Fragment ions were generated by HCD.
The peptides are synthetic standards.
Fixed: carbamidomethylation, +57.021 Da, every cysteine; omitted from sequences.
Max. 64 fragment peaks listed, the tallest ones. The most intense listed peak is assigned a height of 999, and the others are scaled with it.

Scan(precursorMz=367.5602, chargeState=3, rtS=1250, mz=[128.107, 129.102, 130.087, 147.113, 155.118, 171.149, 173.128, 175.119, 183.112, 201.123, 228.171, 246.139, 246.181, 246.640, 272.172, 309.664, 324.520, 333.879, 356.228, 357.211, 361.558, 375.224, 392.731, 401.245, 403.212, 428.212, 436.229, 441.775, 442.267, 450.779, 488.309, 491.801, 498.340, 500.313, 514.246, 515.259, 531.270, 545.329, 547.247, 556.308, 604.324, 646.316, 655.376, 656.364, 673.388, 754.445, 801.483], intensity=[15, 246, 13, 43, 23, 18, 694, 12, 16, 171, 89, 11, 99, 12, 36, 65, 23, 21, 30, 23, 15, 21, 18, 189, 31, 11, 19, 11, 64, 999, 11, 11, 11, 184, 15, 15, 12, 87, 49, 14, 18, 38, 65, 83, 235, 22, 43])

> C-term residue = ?
Lysine, K.

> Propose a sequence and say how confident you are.
TVVKQGLEVK
Conf.: very strong

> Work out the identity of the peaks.
147.113 is y1, 246.181 is y2, 375.224 is y3, 488.309 is y4, 545.329 is y5, 673.388 is y6, 801.483 is y7, 401.245 is y7²⁺, 450.779 is y8²⁺, 500.313 is y9²⁺, 333.879 is y9³⁺, 201.123 is b2, 129.102 is y1-H2O, 130.087 is y1-NH3, 228.171 is y2-H2O, 357.211 is y3-H2O, 655.376 is y6-H2O, 656.364 is y6-NH3, 392.731 is y7-NH3²⁺, 441.775 is y8-H2O²⁺, 442.267 is y8-NH3²⁺, 491.801 is y9-NH3²⁺, 183.112 is b2-H2O, 173.128 is a2, 361.558 is precursor-H2O³⁺, 356.228 is int(VKQ), 428.212 is int(QGLE)